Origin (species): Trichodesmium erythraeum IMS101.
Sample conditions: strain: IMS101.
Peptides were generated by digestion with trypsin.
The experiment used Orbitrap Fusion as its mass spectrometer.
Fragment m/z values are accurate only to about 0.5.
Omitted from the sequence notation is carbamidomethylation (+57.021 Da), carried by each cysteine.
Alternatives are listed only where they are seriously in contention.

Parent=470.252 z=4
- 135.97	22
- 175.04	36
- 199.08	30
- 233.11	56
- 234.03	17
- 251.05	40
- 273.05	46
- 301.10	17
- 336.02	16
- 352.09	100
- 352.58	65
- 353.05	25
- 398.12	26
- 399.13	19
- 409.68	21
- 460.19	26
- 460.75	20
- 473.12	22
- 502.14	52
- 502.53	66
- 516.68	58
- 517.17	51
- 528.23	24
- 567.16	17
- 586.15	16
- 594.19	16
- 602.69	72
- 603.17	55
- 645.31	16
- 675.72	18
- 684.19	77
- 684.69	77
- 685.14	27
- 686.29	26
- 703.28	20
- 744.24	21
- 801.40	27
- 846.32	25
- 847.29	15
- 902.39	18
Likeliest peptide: LFLHYGDLTDGTTLRR (very strong, 99%)
Modifications: none
Chemical formula: C84H132N24O25
Monoisotopic mass: 1876.9795 Da
Share of listed intensity explained: 39%
Source protein: GDP-mannose 4,6-dehydratase (gmd, Q118X8)
Position in protein: 60-75
Protein's organism: Trichodesmium erythraeum
Neutral mass: 1876.979 Da
Residues whose order the peaks leave open: L1-L3, G6-D7, G11-R15
Assigned peaks: 135.97 = imm(Y); 175.04 = y1; 233.11 = a2; 409.68 = y7++; 460.19 = y8++; 502.53 = y13+++; 516.68 = y9++; 528.23 = y4-NH3; 602.69 = y11++; 684.69 = y12++; 703.28 = y6; 801.40 = y7-NH3; 846.32 = b7; 847.29 = b7 iso1